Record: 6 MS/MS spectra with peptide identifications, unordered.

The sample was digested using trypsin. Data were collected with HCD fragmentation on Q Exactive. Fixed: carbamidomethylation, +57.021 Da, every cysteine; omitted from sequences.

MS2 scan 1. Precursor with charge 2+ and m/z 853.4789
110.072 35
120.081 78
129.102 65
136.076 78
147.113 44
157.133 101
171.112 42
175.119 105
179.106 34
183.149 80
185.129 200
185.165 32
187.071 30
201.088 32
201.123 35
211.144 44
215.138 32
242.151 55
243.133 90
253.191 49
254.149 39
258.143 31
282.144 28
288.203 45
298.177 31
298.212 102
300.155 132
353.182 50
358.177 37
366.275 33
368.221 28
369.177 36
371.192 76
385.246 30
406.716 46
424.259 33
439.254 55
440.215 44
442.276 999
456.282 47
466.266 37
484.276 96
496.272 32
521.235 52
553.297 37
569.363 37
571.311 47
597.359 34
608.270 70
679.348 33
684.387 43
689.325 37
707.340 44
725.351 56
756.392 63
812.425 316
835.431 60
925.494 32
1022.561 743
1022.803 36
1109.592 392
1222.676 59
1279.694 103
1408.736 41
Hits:
#1 ALLEGLSPLPSADPAVR, very high
Modified residues: none
Marked peaks: 157.133 [a2] | 171.112 [int(GL)] | 175.119 [y1] | 183.149 [int(PL-CO)] | 185.129 [b2] | 187.071 [int(EG)] | 201.123 [int(LS)] | 211.144 [int(PL)] | 215.138 [int(LE-CO)] | 243.133 [int(LE)] | 258.143 [int(GLS)] | 282.144 [int(LEG-H2O)] | 298.177 [int(LSP)] | 298.212 [b3] | 300.155 [int(LEG)] | 406.716 [y8^2] | 442.276 [y4] | 456.282 [a5] | 466.266 [b5-H2O] | 484.276 [b5] | 569.363 [a6] | 597.359 [b6] | 684.387 [b7] | 812.425 [y8] | 1022.561 [y10] | 1109.592 [y11] | 1222.676 [y12] | 1279.694 [y13] | 1408.736 [y14]

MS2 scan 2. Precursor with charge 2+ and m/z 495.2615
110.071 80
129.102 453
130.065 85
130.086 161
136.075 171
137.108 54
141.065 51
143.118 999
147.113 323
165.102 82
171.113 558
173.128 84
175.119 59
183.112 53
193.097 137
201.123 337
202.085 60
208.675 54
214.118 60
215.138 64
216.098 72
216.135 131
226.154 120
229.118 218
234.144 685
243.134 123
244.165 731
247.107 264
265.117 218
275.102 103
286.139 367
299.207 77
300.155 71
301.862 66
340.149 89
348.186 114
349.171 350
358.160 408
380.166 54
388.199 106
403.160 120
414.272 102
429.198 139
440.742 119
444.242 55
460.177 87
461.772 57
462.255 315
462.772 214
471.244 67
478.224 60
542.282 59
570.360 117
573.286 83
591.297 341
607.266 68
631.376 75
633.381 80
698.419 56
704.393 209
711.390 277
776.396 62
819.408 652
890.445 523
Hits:
#1 VADIELDSK, very high
Modified residues: none
Marked peaks: 129.102 [y1-H2O] | 130.086 [y1-NH3] | 143.118 [a2] | 147.113 [y1] | 171.113 [b2] | 201.123 [int(DI-CO)] | 215.138 [int(IE-CO)] | 216.135 [y2-H2O] | 229.118 [int(DI)] | 234.144 [y2] | 243.134 [int(IE)] | 286.139 [b3] | 300.155 [int(ADI)] | 340.149 [int(DIE-H2O)] | 349.171 [y3] | 358.160 [int(DIE)] | 429.198 [int(ADIE)] | 444.242 [y4-H2O] | 462.255 [y4] | 471.244 [int(DIEL)] | 573.286 [y5-H2O] | 591.297 [y5] | 819.408 [y7] | 890.445 [y8]

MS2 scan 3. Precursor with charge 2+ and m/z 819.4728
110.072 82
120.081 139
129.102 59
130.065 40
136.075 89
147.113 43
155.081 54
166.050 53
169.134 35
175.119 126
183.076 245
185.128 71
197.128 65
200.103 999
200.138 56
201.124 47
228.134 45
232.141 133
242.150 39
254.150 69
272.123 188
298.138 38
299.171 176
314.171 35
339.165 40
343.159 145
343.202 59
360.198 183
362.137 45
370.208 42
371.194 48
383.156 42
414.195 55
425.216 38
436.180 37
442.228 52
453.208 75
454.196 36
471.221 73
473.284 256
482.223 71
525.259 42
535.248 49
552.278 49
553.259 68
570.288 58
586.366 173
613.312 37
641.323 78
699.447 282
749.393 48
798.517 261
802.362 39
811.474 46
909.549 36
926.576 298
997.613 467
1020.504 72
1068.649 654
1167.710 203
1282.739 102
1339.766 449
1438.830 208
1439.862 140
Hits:
#1 AQVGDVAAQVLLLQGR, very high
Modified residues: none
Marked peaks: 175.119 [y1] | 183.076 [b2-NH3] | 200.103 [b2] | 200.138 [int(QV-CO)] | 228.134 [int(QV)] | 232.141 [y2] | 242.150 [int(LQ)] | 272.123 [int(VGD)] | 299.171 [b3] | 339.165 [b4-NH3] | 343.159 [int(GDVA)] | 360.198 [y3] | 370.208 [int(VAAQ)] | 371.194 [int(VGDV)] | 453.208 [b5-H2O] | 454.196 [b5-NH3] | 471.221 [b5] | 473.284 [y4] | 552.278 [b6-H2O] | 553.259 [b6-NH3] | 570.288 [b6] | 586.366 [y5] | 641.323 [b7] | 699.447 [y6] | 798.517 [y7] | 909.549 [y8-NH3] | 926.576 [y8] | 997.613 [y9] | 1068.649 [y10] | 1167.710 [y11] | 1282.739 [y12] | 1339.766 [y13] | 1438.830 [y14]

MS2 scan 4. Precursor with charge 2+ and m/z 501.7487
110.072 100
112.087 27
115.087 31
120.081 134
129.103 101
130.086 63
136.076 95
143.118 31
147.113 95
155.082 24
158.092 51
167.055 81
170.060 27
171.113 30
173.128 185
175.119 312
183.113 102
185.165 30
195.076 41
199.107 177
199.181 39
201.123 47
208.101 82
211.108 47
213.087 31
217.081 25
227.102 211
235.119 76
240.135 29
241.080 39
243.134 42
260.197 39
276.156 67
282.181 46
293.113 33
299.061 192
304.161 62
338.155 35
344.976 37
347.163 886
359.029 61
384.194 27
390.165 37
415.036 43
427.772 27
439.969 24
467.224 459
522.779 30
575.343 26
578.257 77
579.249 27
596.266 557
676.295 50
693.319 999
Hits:
#1 [Gln->pyro-Glu]-QVVPEYER, very high
Modified residues: cyclisation to pyroglutamate on the N-terminus
Marked peaks: 112.087 [immonium R-NH3] | 136.076 [immonium Y] | 158.092 [y1-NH3] | 175.119 [y1] | 183.113 [a2] | 199.107 [int(PE-CO)] | 211.108 [b2] | 227.102 [int(PE)] | 282.181 [a3] | 293.113 [int(EY)] | 304.161 [y2] | 338.155 [y5-H2O^2] | 347.163 [y5^2] | 390.165 [int(PEY)] | 467.224 [y3] | 578.257 [y4-H2O] | 596.266 [y4] | 676.295 [y5-NH3] | 693.319 [y5]

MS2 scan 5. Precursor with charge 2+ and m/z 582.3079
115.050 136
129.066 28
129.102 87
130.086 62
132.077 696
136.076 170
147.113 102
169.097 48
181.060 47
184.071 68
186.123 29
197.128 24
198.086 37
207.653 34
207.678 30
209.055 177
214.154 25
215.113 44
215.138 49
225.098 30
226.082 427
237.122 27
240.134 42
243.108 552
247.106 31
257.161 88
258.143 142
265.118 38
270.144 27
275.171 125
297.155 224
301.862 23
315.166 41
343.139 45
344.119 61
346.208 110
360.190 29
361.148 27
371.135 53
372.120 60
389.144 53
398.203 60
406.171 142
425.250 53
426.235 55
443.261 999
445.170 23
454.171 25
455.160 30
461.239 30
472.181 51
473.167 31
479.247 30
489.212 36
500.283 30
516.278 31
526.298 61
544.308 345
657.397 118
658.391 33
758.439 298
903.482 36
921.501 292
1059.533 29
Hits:
#1 NQYTITPAQK, very high
Modified residues: none
Marked peaks: 129.102 [y1-H2O] | 130.086 [y1-NH3] | 136.076 [immonium Y] | 147.113 [y1] | 169.097 [int(PA)] | 197.128 [int(TI-H2O)] | 215.113 [a2] | 215.138 [int(TI)] | 225.098 [b2-H2O] | 226.082 [b2-NH3] | 237.122 [int(YT-CO)] | 243.108 [b2] | 247.106 [int(YT-H2O)] | 257.161 [y2-H2O] | 258.143 [y2-NH3] | 265.118 [int(YT)] | 270.144 [int(TPA)] | 275.171 [y2] | 297.155 [int(PAQ)] | 346.208 [y3] | 389.144 [b3-NH3] | 398.203 [int(TPAQ)] | 406.171 [b3] | 425.250 [y4-H2O] | 426.235 [y4-NH3] | 443.261 [y4] | 479.247 [int(YTIT)] | 489.212 [b4-H2O] | 516.278 [y9-H2O^2] | 526.298 [y5-H2O] | 544.308 [y5] | 657.397 [y6] | 758.439 [y7] | 921.501 [y8]

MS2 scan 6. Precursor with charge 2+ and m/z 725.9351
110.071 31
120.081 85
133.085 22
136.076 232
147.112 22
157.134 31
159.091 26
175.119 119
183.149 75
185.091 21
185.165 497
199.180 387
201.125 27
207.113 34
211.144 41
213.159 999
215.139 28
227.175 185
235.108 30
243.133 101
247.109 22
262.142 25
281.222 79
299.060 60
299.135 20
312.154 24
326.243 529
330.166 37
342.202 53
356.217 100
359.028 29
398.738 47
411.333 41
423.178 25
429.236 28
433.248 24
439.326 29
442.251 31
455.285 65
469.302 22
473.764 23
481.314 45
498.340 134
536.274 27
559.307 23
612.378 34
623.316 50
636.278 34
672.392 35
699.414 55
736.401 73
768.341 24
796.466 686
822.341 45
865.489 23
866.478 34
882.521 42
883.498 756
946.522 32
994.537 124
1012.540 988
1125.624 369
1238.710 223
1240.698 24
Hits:
#1 LVLIESPSNPLLR, very high
Modified residues: none
Marked peaks: 175.119 [y1] | 183.149 [int(PL-CO)] | 185.091 [int(SP)] | 185.165 [a2] | 199.180 [int(LI-CO)] | 211.144 [int(PL)] | 213.159 [b2] | 215.139 [int(IE-CO)] | 227.175 [int(LI)] | 243.133 [int(IE)] | 299.135 [int(PSN)] | 312.154 [int(IES-H2O)] | 326.243 [b3] | 330.166 [int(IES)] | 356.217 [int(LIE)] | 398.738 [y7^2] | 411.333 [a4] | 433.248 [y8-H2O^2] | 439.326 [b4] | 442.251 [y8^2] | 455.285 [int(VLIE)] | 481.314 [y4-NH3] | 498.340 [y4] | 612.378 [y5] | 699.414 [y6] | 796.466 [y7] | 865.489 [y8-H2O] | 866.478 [y8-NH3] | 883.498 [y8] | 994.537 [y9-H2O] | 1012.540 [y9] | 1125.624 [y10] | 1238.710 [y11]